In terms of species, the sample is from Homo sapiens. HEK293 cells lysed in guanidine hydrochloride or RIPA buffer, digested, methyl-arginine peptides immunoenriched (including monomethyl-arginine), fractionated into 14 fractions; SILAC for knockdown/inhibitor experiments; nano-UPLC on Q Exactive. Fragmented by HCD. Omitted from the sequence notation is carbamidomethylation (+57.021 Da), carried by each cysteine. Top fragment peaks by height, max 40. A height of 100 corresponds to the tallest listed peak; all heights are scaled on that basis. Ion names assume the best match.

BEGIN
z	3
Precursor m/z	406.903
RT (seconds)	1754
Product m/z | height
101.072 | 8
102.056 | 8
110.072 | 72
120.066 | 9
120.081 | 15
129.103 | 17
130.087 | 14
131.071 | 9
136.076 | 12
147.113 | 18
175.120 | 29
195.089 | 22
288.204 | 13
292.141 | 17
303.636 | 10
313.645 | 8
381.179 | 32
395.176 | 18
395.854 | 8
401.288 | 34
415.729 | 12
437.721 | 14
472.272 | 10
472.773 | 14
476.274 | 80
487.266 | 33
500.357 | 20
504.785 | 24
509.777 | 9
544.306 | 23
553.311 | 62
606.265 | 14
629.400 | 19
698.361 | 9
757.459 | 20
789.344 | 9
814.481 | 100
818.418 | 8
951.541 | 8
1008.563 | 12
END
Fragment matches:
imm. Q 101.072
imm. E 102.056
imm. H 110.072
y1 175.120
int(GH) 195.089
y2 288.204
int(PGH) 292.141
y3 401.288
y8(2+) 476.274
y4 500.357
y9(2+) 504.785
y10-H2O(2+) 544.306
y10(2+) 553.311
int(PGHGQE) 606.265
y5 629.400
y6 757.459
y7 814.481
b8 818.418
y8 951.541
y9 1008.563
Ranked matches:
#1 IPGHGQEVLIR [very likely]
Mods: none
Monoisotopic mass: 1217.6881 Da
Share of listed intensity explained: 68%
Species: Homo sapiens
Observed mass: 1217.687 Da